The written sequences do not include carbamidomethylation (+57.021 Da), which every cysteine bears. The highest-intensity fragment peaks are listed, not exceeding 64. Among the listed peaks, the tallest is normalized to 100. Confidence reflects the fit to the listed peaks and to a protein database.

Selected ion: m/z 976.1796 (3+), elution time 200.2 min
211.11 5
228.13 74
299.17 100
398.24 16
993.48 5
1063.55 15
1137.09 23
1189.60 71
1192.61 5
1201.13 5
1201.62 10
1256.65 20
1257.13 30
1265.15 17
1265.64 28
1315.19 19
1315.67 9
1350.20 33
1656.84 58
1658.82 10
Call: VQAVQQFGGNIKPEQLPVELFEEQAK
Conf.: 90%
Next best: none found
Calculated mass: 2925.5236 Da; Precursor mass error: -2.3 ppm; Bonds covered: 9 of 25; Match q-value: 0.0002; Organism: Pseudomonas putida; Observed mass: 2925.517 Da; Stretches of unproven order: V1-Q2, G8-K12, P13-L16, P17-V18, E19-K26
Identified fragments: b3 (299.17); b2 (228.13); y10 (1189.60); y14 (1656.84); y24²⁺ (1350.20); y20²⁺ (1137.09); y22²⁺ (1265.15); b4 (398.24); y19²⁺ (1063.55); y21-NH3²⁺ (1192.61); b2-NH3 (211.11); y8 (993.48); y21²⁺ (1201.13)

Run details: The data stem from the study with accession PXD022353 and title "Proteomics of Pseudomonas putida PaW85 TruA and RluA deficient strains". The specimen is from Pseudomonas putida KT2440. Recorded for this sample: strain: PaW85 (KT2440 isogenic); material: whole cells; genotype: rluA deletion; medium: M9 glucose + casamino acids; time: mid-log phase. Digest: trypsin. MS/MS acquired on LTQ Orbitrap XL.